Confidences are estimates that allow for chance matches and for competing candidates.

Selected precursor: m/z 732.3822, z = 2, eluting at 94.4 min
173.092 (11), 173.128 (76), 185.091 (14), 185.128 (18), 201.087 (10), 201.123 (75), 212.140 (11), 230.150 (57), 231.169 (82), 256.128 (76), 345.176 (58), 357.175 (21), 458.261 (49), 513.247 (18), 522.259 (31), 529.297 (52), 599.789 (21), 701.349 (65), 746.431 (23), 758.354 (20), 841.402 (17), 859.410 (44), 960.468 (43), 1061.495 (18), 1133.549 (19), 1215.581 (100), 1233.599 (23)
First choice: TKDIAGDGTTTATVL 0.99
Modifications: none; Precursor mass error: -1.1 ppm; Measured neutral mass: 1462.750 Da; Stretches of unproven order: T1-K2, G6-D7, A12-T13, V14-L15
Peak annotations: {"y2": 231.169, "b2": 230.150, "b3": 345.176, "b4": 458.261, "b5": 529.297, "b7": 701.349, "b8": 758.354, "b9": 859.410, "b10": 960.468, "b11": 1061.495, "b13": 1233.599, "b2-H2O": 212.140, "b9-H2O": 841.402, "b11-H2O++": 522.259, "b13-H2O": 1215.581, "internal TA": 173.092, "internal TV-CO": 173.128, "internal IA": 185.128, "internal TV": 201.123, "internal DIAG": 357.175}

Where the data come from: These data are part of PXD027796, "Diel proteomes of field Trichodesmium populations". Hand-picked colonies rinsed in filtered seawater, collected on 0.2 µm filters and flash frozen; SDS protein extraction, tube-gel trypsin digestion; 4 h C18 nanoLC gradient on a Q Exactive HF, MS1 m/z 380-1280, data-dependent acquisition. Sample conditions: organism: Trichodesmium; material: colonies of mixed morphology; setting: open ocean surface, subtropical Atlantic; extract: SDS protein extract, tryptic digest. Protein digestion was performed with trypsin. Spectrometer: Q Exactive HF.